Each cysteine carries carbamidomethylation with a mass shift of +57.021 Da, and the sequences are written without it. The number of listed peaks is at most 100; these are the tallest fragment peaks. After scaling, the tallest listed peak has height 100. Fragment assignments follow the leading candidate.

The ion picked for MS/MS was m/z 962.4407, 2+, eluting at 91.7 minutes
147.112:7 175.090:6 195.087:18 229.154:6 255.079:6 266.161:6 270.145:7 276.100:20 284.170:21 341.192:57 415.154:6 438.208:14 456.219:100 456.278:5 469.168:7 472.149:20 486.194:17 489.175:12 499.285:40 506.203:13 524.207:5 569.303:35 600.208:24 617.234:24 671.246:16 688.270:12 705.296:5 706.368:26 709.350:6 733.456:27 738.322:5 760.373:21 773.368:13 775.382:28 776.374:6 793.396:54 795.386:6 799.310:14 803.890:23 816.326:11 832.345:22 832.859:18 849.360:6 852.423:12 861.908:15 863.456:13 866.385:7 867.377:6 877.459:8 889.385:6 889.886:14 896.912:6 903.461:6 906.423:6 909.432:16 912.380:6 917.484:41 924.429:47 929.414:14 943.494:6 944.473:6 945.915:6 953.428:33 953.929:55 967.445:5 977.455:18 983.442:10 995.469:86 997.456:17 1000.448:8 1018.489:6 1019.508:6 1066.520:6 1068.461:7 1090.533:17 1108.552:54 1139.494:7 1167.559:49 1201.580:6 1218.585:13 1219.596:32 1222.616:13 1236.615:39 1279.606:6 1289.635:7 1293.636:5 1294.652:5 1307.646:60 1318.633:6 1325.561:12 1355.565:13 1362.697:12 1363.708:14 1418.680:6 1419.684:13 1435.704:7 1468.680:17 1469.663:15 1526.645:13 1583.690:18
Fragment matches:
147.112: y1 +K
284.170: y2 +H
341.192: y3 +G
456.219: y4 +N(+0.98)
569.303: y5 +L
706.368: y6 +H
793.396: y7 +S
924.429: y8 +M
995.469: y9 +A
1108.552: y10 +L
1236.615: y11 +Q
1307.646: y12 +A
1435.704: y13 +Q
775.382: y14++ +N
803.890: y15++ +G
896.912: y17++ +AD
489.175: b5
617.234: b6 +Q
688.270: b7 +A
816.326: b8 +Q
929.414: b9 +L
1000.448: b10 +A
1583.690: b15
889.385: b17++ +GH
266.161: y2-H2O
438.208: y4-H2O
776.374: y7-NH3
906.423: y8-H2O
977.455: y9-H2O
1090.533: y10-H2O
1219.596: y11-NH3
1289.635: y12-H2O
1418.680: y13-NH3
709.350: y13-H2O++
472.149: b5-NH3
600.208: b6-NH3
671.246: b7-NH3
912.380: b9-NH3
175.090: a2
953.428: precursor-H2O++
953.929: precursor-NH3++
195.087: internal GH
415.154: internal DGNQ
Putative peptide: MADGNQAQLAMSHLN(+0.98)GHK 0.99
Modifications: deamidation on N15
Observed mass: 1922.867 Da

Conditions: Derived from Homo sapiens. Acquired with HCD fragmentation.